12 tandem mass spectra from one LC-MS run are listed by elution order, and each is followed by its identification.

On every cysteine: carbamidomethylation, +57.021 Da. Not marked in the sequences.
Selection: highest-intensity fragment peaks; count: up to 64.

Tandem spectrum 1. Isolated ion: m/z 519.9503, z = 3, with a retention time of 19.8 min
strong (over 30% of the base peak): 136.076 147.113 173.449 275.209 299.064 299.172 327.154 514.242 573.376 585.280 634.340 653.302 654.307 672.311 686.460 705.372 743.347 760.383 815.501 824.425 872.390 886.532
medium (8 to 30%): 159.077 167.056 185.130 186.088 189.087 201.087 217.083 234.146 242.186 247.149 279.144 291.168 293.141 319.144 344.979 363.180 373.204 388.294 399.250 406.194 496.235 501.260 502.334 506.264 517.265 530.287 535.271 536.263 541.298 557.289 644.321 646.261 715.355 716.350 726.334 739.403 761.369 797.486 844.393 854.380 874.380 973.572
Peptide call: ERNNASAEIANLKK
Assignment confidence: 0.99
Error: +1.3 ppm | Cleavages seen: 10 of 13 | From protein: Serine--tRNA ligase (serS, Q8RH11) | Residues whose order the peaks leave open: E1-N4
Peak assignments: 147.113 [y1+] | 159.077 [AS internal] | 185.130 [IA internal] | 186.088 [NA internal] | 201.087 [AE internal] | 242.186 [LK internal] | 275.209 [y2+] | 293.141 [b5++] | 299.172 [IAN internal] | 388.294 [y3+] | 399.250 [y7-H2O++] | 496.235 [b4-H2O+] | 502.334 [y4+] | 514.242 [b4+] | 573.376 [y5+] | 585.280 [b5+] | 654.307 [b6-H2O+] | 672.311 [b6+] | 686.460 [y6+] | 715.355 [a7+] | 743.347 [b7+] | 797.486 [y7-H2O+] | 815.501 [y7+] | 844.393 [a8+] | 854.380 [b8-H2O+] | 872.390 [b8+] | 886.532 [y8+] | 973.572 [y9+]

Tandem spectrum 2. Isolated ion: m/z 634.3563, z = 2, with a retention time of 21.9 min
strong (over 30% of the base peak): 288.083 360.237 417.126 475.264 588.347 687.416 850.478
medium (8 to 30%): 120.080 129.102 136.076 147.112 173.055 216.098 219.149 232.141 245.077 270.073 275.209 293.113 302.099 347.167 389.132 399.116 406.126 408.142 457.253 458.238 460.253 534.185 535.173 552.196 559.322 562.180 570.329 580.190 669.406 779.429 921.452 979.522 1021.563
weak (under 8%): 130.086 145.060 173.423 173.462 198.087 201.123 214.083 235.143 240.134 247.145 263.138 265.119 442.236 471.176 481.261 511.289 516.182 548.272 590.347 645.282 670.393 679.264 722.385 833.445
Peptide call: FVNKDLFEKK
Assignment confidence: 0.90
Error: +0.6 ppm | Cleavages seen: 4 of 9 | From protein: N-acetyl sugar amidotransferase (HMPREF0397_1941, D5RFF6) | Residues whose order the peaks leave open: F1-V2, N3-K4, D5-E8
Peak assignments: 120.080 [Imm-F] | 129.102 [y1-H2O+] | 130.086 [y1-NH3+] | 147.112 [y1+] | 219.149 [a2+] | 247.145 [b2+] | 275.209 [y2+] | 511.289 [y8++] | 779.429 [y6+] | 1021.563 [y8+]

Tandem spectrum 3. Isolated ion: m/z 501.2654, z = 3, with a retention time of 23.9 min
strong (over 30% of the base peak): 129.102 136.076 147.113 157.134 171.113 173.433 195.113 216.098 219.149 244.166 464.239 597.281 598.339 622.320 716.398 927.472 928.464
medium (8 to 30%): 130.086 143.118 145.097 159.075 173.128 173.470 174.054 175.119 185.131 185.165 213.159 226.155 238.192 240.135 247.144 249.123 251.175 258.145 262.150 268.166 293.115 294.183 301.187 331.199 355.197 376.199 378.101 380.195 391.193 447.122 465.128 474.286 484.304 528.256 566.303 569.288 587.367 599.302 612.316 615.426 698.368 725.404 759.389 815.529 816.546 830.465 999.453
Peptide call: VFSAGIPAHGAYPSK
Assignment confidence: 0.85
Error: +1.2 ppm | Cleavages seen: 6 of 14 | From protein: Putative dipeptidase (pepD2, D5RFX7) | Residues whose order the peaks leave open: V1-F2, S3-I6, P7-A8, G10-Y12, P13-S14
Peak assignments: 129.102 [y1-H2O+] | 130.086 [y1-NH3+] | 136.076 [Imm-Y] | 147.113 [y1+] | 216.098 [SAG internal] | 219.149 [a2+] | 247.144 [b2+] | 268.166 [GIP internal] | 331.199 [y3+] | 380.195 [y7++] | 464.239 [y9++] | 597.281 [PAHGAY internal] | 622.320 [y6+] | 725.404 [b8-H2O+] | 759.389 [y7+] | 927.472 [y9+]

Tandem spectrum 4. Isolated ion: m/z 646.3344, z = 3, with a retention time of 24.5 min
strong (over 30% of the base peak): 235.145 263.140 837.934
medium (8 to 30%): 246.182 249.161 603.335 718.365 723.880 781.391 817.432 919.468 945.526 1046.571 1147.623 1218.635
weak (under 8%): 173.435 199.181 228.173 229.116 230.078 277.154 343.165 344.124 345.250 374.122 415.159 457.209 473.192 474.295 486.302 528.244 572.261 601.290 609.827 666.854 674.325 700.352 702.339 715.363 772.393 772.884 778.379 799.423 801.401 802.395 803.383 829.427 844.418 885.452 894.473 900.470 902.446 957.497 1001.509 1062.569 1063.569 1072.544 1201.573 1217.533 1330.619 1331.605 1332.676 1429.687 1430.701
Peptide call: VYLDNNATTKVDEEVVK
Assignment confidence: 0.99
Error: +1.3 ppm | Cleavages seen: 15 of 16 | From protein: Cysteine desulfurase (nifS, D5RE20) | Residues whose order the peaks leave open: V16-K17
Peak assignments: 228.173 [y2-H2O+] | 230.078 [DN internal] | 235.145 [a2+] | 246.182 [y2+] | 249.161 [YL-CO internal] | 263.140 [b2+] | 277.154 [YL internal] | 343.165 [LDN internal] | 345.250 [y3+] | 374.122 [DEE internal] | 415.159 [DNNA internal] | 473.192 [VDEE internal] | 474.295 [y4+] | 603.335 [y5+] | 609.827 [y11++] | 666.854 [y12++] | 700.352 [y6-H2O+] | 715.363 [y13-NH3++] | 718.365 [y6+] | 723.880 [y13++] | 772.393 [y14-H2O++] | 772.884 [y14-NH3++] | 781.391 [y14++] | 799.423 [y7-H2O+] | 817.432 [y7+] | 829.427 [y15-NH3++] | 837.934 [y15++] | 919.468 [y16++] | 945.526 [y8+] | 1046.571 [y9+] | 1147.623 [y10+]

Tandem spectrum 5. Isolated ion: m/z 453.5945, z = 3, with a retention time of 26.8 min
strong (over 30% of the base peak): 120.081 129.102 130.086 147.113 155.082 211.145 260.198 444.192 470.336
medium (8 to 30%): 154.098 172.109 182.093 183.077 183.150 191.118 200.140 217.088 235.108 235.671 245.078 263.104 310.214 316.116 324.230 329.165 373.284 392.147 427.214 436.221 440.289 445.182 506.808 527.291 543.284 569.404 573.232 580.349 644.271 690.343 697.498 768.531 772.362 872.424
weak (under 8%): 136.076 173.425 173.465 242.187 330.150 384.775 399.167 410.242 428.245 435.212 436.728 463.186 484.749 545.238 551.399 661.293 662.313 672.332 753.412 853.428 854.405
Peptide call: QAFDEAKVPLIK
Assignment confidence: 0.99
Error: +0.8 ppm | Cleavages seen: 9 of 11 | From protein: 2-hydroxyglutaryl-CoA dehydratase D-component (hgdB, D5RC19) | Residues whose order the peaks leave open: Q1-A2, D4-E5
Peak assignments: 120.081 [Imm-F] | 129.102 [y1-H2O+] | 130.086 [y1-NH3+] | 147.113 [y1+] | 172.109 [a2+] | 182.093 [b2-H2O+] | 183.077 [b2-NH3+] | 183.150 [PL-CO internal] | 200.140 [AK internal] | 211.145 [PL internal] | 235.108 [FD-CO internal] | 235.671 [y4++] | 242.187 [y2-H2O+] | 245.078 [DE internal] | 260.198 [y2+] | 263.104 [FD internal] | 310.214 [VPL internal] | 316.116 [DEA internal] | 324.230 [PLI internal] | 329.165 [b3-H2O+] | 330.150 [b3-NH3+] | 373.284 [y3+] | 384.775 [y7++] | 392.147 [FDE internal] | 436.221 [b8-H2O++] | 440.289 [y8-H2O++] | 444.192 [b4-H2O+] | 463.186 [AFDE internal] | 470.336 [y4+] | 484.749 [b9-H2O++] | 506.808 [y9++] | 569.404 [y5+] | 573.232 [b5-H2O+] | 580.349 [y10++] | 644.271 [b6-H2O+] | 697.498 [y6+] | 768.531 [y7+] | 772.362 [b7-H2O+] | 872.424 [b8-NH3+]

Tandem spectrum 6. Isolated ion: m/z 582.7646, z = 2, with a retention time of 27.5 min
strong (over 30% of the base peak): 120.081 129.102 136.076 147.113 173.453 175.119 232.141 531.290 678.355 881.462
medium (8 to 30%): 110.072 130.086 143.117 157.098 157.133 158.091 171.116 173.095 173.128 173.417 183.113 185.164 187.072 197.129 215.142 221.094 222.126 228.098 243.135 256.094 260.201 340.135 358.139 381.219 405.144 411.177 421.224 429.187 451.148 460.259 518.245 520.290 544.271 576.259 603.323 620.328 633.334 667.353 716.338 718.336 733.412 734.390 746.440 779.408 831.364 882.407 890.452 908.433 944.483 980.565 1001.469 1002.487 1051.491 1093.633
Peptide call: YGIDGDYSFK
Assignment confidence: 0.99
Error: +1.0 ppm | Cleavages seen: 7 of 9 | From protein: Pyridine nucleotide-disulfide oxidoreductase (HMPREF0397_1349, D5RDR4) | Residues whose order the peaks leave open: G5-D6, S8-F9
Peak assignments: 120.081 [Imm-F] | 129.102 [y1-H2O+] | 130.086 [y1-NH3+] | 136.076 [Imm-Y] | 147.113 [y1+] | 221.094 [b2+] | 381.219 [y3+] | 451.148 [DGDY internal] | 544.271 [y4+] | 716.338 [y6+] | 831.364 [y7+] | 1001.469 [y9+]

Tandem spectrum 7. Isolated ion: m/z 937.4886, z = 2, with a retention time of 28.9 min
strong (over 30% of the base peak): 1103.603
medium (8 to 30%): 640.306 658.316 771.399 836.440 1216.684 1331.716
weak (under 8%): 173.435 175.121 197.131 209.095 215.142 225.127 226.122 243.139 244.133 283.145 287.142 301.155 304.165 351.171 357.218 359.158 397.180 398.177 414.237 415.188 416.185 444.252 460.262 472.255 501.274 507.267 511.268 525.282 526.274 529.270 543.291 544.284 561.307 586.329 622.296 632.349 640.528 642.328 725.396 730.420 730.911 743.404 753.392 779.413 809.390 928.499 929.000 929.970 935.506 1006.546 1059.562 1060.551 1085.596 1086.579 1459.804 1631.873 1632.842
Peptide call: ELGDKDIPAVGFATGVER
Assignment confidence: 0.99
Error: +2.4 ppm | Cleavages seen: 14 of 17 | From protein: Histidine--tRNA ligase (hisS, Q8RGJ5) | Residues whose order the peaks leave open: E1-L2, G3-D4, G15-V16
Peak assignments: 175.121 [y1+] | 215.142 [a2+] | 225.127 [b2-H2O+] | 243.139 [b2+] | 244.133 [DK internal] | 287.142 [y2-NH3+] | 301.155 [GDK internal] | 304.165 [y2+] | 357.218 [KDI internal] | 359.158 [DKD internal] | 397.180 [b4-H2O+] | 415.188 [b4+] | 416.185 [GDKD internal] | 460.262 [y4+] | 511.268 [b10-NH3++] | 543.291 [y5-H2O+] | 544.284 [y5-NH3+] | 561.307 [y5+] | 632.349 [y6+] | 640.306 [b6-H2O+] | 658.316 [b6+] | 743.404 [a7+] | 753.392 [b7-H2O+] | 771.399 [b7+] | 779.413 [y7+] | 836.440 [y8+] | 928.499 [p-H2O++] | 929.000 [p-H2O++ isotope] | 935.506 [y9+] | 1006.546 [y10+] | 1085.596 [y11-H2O+] | 1086.579 [y11-NH3+] | 1103.603 [y11+] | 1216.684 [y12+] | 1331.716 [y13+] | 1459.804 [y14+] | 1631.873 [y16+]

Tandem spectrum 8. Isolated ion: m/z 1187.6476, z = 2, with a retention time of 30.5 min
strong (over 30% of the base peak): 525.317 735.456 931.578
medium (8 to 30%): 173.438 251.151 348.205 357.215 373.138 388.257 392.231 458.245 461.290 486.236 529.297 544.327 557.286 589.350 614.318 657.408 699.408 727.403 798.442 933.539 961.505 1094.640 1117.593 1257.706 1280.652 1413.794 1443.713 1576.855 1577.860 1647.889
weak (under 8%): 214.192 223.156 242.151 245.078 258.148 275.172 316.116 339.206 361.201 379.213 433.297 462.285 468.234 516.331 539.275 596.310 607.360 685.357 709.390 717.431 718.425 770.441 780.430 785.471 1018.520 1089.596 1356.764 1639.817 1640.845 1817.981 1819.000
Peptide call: KLDEAGIAYGVYYPVPLHLQK
Assignment confidence: 0.99
Error: +3.1 ppm | Cleavages seen: 14 of 20 | From protein: DegT/DnrJ/EryC1/StrS aminotransferase family protein (degT, D5RFH1) | Residues whose order the peaks leave open: K1-D3, E4-A5, P14-V15, P16-L17, Q20-K21
Peak assignments: 214.192 [a2+] | 223.156 [LH-CO internal] | 242.151 [LQ internal] | 245.078 [DE internal] | 251.151 [LH internal] | 258.148 [y2-NH3+] | 275.172 [y2+] | 316.116 [DEA internal] | 339.206 [b3-H2O+] | 348.205 [PLH internal] | 357.215 [b3+] | 373.138 [DEAG internal] | 379.213 [HLQ internal] | 388.257 [y3+] | 461.290 [PLHL internal] | 525.317 [y4+] | 529.297 [a5+] | 539.275 [b5-H2O+] | 544.327 [PVPLH internal] | 557.286 [b5+] | 589.350 [PLHLQ internal] | 596.310 [b6-H2O+] | 614.318 [b6+] | 657.408 [PVPLHL internal] | 699.408 [a7+] | 709.390 [b7-H2O+] | 718.425 [y6-NH3+] | 727.403 [b7+] | 735.456 [y6+] | 770.441 [a8+] | 780.430 [b8-H2O+] | 798.442 [b8+] | 931.578 [y8+] | 961.505 [b9+] | 1018.520 [b10+] | 1089.596 [a11+] | 1094.640 [y9+] | 1117.593 [b11+] | 1257.706 [y10+] | 1280.652 [b12+] | 1356.764 [y11+] | 1413.794 [y12+] | 1443.713 [b13+] | 1576.855 [y13+] | 1577.860 [y13+ isotope] | 1639.817 [b15+] | 1647.889 [y14+] | 1817.981 [y16+]

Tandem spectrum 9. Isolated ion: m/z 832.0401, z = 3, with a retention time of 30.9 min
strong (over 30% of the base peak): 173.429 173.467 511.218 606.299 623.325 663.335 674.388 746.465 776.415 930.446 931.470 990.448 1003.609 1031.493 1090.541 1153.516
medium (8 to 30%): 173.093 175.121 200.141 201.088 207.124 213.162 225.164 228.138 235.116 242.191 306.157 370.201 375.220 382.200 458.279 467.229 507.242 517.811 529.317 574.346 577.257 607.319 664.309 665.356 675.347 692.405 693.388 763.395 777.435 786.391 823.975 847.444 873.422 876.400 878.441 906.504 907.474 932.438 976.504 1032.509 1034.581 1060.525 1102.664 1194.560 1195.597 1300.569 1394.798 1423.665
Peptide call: [-17.0265]-QGENVVEHNYFYTGSYGVYER
Assignment confidence: 0.99
Error: +4.5 ppm | Cleavages seen: 12 of 20 | From protein: YARHG domain-containing protein (HMPREF0397_1238, D5RDF3) | Residues whose order the peaks leave open: Q1-V5, V6-H8, G17-V18, Y19-E20
Peak assignments: 175.121 [y1+] | 467.229 [y3+] | 507.242 [y9-H2O++] | 511.218 [b5+] | 577.257 [b10++] | 606.299 [y5-NH3+] | 623.325 [y5+] | 786.391 [y6+] | 873.422 [y7+] | 876.400 [b8+] | 930.446 [y8+] | 990.448 [b9+] | 1031.493 [y9+] | 1153.516 [b10+] | 1194.560 [y10+] | 1300.569 [b11+]

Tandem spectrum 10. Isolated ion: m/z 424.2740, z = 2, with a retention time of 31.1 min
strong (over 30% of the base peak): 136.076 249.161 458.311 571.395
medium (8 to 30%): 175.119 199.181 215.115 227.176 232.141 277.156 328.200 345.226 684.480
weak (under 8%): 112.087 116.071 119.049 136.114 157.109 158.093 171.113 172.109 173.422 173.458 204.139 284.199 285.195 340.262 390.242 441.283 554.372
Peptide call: YLIIIGR
Assignment confidence: 0.99
Error: +0.9 ppm | Cleavages seen: 6 of 6 | From protein: AMP-binding enzyme (HMPREF0397_1293, D5RDK8) | Residues whose order the peaks leave open: none
Peak assignments: 112.087 [Imm-R-NH3] | 136.076 [Imm-Y] | 157.109 [y1-H2O+] | 158.093 [y1-NH3+] | 171.113 [IG internal] | 175.119 [y1+] | 199.181 [LI-CO internal] | 215.115 [y2-NH3+] | 227.176 [LI internal] | 232.141 [y2+] | 249.161 [a2+] | 277.156 [b2+] | 284.199 [IIG internal] | 328.200 [y3-NH3+] | 340.262 [LII internal] | 345.226 [y3+] | 390.242 [b3+] | 441.283 [y4-NH3+] | 458.311 [y4+] | 554.372 [y5-NH3+] | 571.395 [y5+] | 684.480 [y6+]

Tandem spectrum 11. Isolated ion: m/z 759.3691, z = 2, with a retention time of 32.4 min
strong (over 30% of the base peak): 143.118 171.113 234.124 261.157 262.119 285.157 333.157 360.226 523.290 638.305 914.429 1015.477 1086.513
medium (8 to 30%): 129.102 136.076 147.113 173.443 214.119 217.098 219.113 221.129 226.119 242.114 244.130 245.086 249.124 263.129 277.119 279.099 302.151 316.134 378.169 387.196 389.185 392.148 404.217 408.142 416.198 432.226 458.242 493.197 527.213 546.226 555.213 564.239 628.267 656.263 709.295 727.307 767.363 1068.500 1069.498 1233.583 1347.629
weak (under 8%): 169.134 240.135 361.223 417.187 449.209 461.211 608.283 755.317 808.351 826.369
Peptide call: AVNFATFEDYVNK
Assignment confidence: 0.99
Error: +2.5 ppm | Cleavages seen: 10 of 12 | From protein: Serine/threonine protein kinase (HMPREF0397_2114, D5RFX9) | Residues whose order the peaks leave open: A1-V2, E8-D9
Peak assignments: 129.102 [y1-H2O+] | 136.076 [Imm-Y] | 143.118 [a2+] | 147.113 [y1+] | 171.113 [b2+] | 214.119 [VN internal] | 219.113 [FA internal] | 221.129 [TF-CO internal] | 234.124 [NF-CO internal] | 244.130 [y2-NH3+] | 249.124 [TF internal] | 261.157 [y2+] | 262.119 [NF internal] | 277.119 [FE internal] | 279.099 [DY internal] | 285.157 [b3+] | 333.157 [NFA internal] | 360.226 [y3+] | 378.169 [TFE internal] | 392.148 [FED internal] | 408.142 [EDY internal] | 432.226 [b4+] | 449.209 [y7-NH3++] | 493.197 [TFED internal] | 523.290 [y4+] | 555.213 [FEDY internal] | 767.363 [y6+] | 914.429 [y7+] | 1015.477 [y8+] | 1068.500 [y9-H2O+] | 1069.498 [y9-NH3+] | 1086.513 [y9+] | 1233.583 [y10+] | 1347.629 [y11+]

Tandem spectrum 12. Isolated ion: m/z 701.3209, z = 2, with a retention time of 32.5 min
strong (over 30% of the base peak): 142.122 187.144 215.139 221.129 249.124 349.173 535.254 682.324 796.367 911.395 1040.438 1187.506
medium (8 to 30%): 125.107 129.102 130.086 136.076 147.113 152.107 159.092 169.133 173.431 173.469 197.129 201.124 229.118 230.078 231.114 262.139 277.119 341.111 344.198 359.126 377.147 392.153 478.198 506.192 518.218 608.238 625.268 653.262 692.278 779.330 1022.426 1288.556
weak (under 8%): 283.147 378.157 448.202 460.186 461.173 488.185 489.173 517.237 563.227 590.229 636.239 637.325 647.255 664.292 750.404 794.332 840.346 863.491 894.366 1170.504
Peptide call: LTFEDNFWSDK
Assignment confidence: 0.99
Error: +1.7 ppm | Cleavages seen: 10 of 10 | From protein: Peptide chain release factor 2 (prfB, A0ABN5J3X0) | Residues whose order the peaks leave open: none
Peak assignments: 129.102 [y1-H2O+] | 130.086 [y1-NH3+] | 147.113 [y1+] | 159.092 [Imm-W] | 187.144 [a2+] | 197.129 [b2-H2O+] | 215.139 [b2+] | 221.129 [TF-CO internal] | 230.078 [DN internal] | 231.114 [TF-H2O internal] | 249.124 [TF internal] | 262.139 [y2+] | 277.119 [FE internal] | 344.198 [b3-H2O+] | 349.173 [y3+] | 377.147 [DNF internal] | 448.202 [NFW internal] | 506.192 [FEDN internal] | 535.254 [y4+] | 563.227 [DNFW internal] | 682.324 [y5+] | 796.367 [y6+] | 894.366 [y7-NH3+] | 911.395 [y7+] | 1022.426 [y8-H2O+] | 1040.438 [y8+] | 1187.506 [y9+] | 1288.556 [y10+]

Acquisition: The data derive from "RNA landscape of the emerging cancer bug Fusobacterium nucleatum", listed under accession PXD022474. Material from Fusobacterium nucleatum subsp. nucleatum ATCC 23726 was analysed. Recorded for this sample: strain: ATCC 23726. Digestion was done with trypsin. For these measurements the instrument was Orbitrap Fusion and fragmentation was done by HCD.